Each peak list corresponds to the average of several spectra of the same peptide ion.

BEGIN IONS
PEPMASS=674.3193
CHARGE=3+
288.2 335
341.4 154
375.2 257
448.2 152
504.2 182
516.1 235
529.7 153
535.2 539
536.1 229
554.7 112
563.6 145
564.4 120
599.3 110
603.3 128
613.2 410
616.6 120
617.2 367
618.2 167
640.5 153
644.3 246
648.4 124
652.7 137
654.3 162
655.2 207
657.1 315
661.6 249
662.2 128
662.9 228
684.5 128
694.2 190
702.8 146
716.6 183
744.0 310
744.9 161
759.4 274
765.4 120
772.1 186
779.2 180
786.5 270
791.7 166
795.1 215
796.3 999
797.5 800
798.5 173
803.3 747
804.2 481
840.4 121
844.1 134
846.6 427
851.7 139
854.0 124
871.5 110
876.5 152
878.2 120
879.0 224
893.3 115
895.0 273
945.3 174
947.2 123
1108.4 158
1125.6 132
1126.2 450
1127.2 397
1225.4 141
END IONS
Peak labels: 375.2 -> y4 | 535.2 -> y5 +C[Carbamidomethyl] | 796.3 -> y7 +NF | 448.2 -> y8^2+ +V | 529.7 -> y9^2+ +Y | 616.6 -> y11^2+ +SS | 702.8 -> y13^2+ +GD | 759.4 -> y14^2+ +L | 795.1 -> y15^2+ +A | 851.7 -> y16^2+ +I | 504.2 -> b5 | 876.5 -> b9 | 563.6 -> b11^2+ +SY | 1225.4 -> b12 +V | 613.2 -> b12^2+ | 744.0 -> b14^2+ +NF | 779.2 -> y7-NH3 | 599.3 -> b6-H2O | 554.7 -> b11-H2O^2+ | 536.1 -> y5 isotope
Potential peptides:
* YGVIALGDSSYVNFC[Carbamidomethyl]NGGK, probability 99%
Modifications: carbamidomethylation on C15
Elemental formula: C89H133N23O29S
Explained intensity: 33%
Backbone bonds with an ion: 11 of 18
Protein match: Flavodoxin YqcA (yqcA, P65367)
Position in protein: 87-105
Taxon: Escherichia coli

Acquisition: Sampled organism(s): Escherichia coli. Fragmented using CID. Expect fragment mass errors of up to 0.5 m/z.